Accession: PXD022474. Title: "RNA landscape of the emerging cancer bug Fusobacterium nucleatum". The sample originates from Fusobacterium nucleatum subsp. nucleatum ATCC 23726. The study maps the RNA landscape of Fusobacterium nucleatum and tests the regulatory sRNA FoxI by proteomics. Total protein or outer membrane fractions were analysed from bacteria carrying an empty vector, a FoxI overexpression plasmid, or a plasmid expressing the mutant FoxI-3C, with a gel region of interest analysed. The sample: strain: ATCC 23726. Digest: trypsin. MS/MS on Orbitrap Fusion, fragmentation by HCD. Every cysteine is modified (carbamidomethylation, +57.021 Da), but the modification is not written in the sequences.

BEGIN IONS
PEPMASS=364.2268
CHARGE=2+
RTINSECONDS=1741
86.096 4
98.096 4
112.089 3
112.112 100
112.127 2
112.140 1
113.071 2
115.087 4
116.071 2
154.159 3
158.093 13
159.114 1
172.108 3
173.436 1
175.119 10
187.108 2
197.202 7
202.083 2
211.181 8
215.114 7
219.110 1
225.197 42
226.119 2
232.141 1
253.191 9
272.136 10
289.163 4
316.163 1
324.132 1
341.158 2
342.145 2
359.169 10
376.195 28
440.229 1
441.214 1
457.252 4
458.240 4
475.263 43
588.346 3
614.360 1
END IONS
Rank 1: (+26.02)-ILVSGGR
ID confidence: 85%
Next best: none
PTMs: an acetaldehyde adduct on the N-terminus
Precursor mass error: +0.3 ppm
Explained intensity: 86%
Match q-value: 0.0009
Organism: Fusobacterium nucleatum
Neutral mass: 726.439 Da
Order not fixed by the main ion series: none
Marked peaks:
m/z 86.10: imm L/I
m/z 112.09: imm R-NH3
m/z 112.11: a1
m/z 158.09: y1-NH3
m/z 159.11: int(VS-CO)
m/z 175.12: y1
m/z 187.11: int(VS)
m/z 202.08: int(SGG)
m/z 215.11: y2-NH3
m/z 225.20: a2
m/z 232.14: y2
m/z 253.19: b2
m/z 272.14: y3-NH3
m/z 289.16: y3
m/z 359.17: y4-NH3
m/z 376.20: y4
m/z 457.25: y5-H2O
m/z 458.24: y5-NH3
m/z 475.26: y5
m/z 588.35: y6